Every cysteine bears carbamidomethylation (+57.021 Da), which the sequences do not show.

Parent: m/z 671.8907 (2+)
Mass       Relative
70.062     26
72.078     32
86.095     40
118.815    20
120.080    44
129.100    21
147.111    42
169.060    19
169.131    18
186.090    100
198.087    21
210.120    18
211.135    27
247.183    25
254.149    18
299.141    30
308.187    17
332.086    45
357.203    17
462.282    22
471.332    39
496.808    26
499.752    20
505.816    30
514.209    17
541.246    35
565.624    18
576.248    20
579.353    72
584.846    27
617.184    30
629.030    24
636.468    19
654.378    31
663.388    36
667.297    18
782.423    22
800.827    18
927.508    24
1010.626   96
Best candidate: ANFPLTLDKPVK
Match confidence: weak, 50%
Next best: nothing close
Precursor neutral mass: 1341.767 Da
Peaks accounted for: 147.111: y1, 471.332: y4, 1010.626: y9, 505.816: y9²⁺, 579.353: y10²⁺, 186.090: b2, 496.808: y9-H2O²⁺, 169.060: b2-NH3, 663.388: p-NH3²⁺, 72.078: immonium V, 86.095: immonium L/I, 120.080: immonium F

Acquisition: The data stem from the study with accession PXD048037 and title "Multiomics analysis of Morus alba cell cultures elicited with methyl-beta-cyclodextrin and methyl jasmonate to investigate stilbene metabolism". The biological source of the sample is Morus alba. Recorded for this sample: material: suspension culture cells; extract: total protein, phenol extraction, tryptic digest; time: 48 h. The proteins underwent trypsin digestion. Tandem mass spectra were obtained on 6550 iFunnel Q-TOF LC/MS by means of CID fragmentation.